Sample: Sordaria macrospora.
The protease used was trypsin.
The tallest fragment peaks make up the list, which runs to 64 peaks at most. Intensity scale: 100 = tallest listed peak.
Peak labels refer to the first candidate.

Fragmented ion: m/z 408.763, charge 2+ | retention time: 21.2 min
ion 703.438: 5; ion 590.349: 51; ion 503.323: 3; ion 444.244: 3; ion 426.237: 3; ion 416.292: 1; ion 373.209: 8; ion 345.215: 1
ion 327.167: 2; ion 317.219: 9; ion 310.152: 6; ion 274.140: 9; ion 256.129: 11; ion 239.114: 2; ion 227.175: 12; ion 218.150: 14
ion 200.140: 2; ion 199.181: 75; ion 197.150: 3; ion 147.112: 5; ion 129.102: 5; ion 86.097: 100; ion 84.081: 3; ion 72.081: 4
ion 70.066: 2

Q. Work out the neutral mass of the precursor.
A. From (m/z − 1.00728) × 2 we get 815.511 Da.

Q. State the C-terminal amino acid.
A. K (lysine).

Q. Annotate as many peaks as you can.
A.
- 72.081: V immonium
- 84.081: K-17 immonium
- 86.097: L/I immonium
- 129.102: y1-18
- 147.112: y1
- 199.181: a2
- 200.140: y2-18
- 218.150: y2
- 227.175: b2
- 256.129: internal SSV-18
- 274.140: internal SSV
- 317.219: y3
- 373.209: internal SSVV
- 416.292: y4
- 503.323: y5
- 590.349: y6
- 703.438: y7

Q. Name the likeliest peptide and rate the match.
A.
1) LISSVVAK (confidence 99%)

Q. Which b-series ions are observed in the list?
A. b2.

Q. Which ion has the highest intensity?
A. At m/z 86.097 the ion is L/I immonium, which denotes the immonium ion of leucine or isoleucine.

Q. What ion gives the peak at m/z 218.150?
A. The identity of the m/z 218.150 peak is y2: the last 2 residues (AK), charge 1+.

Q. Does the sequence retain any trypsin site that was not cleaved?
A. None.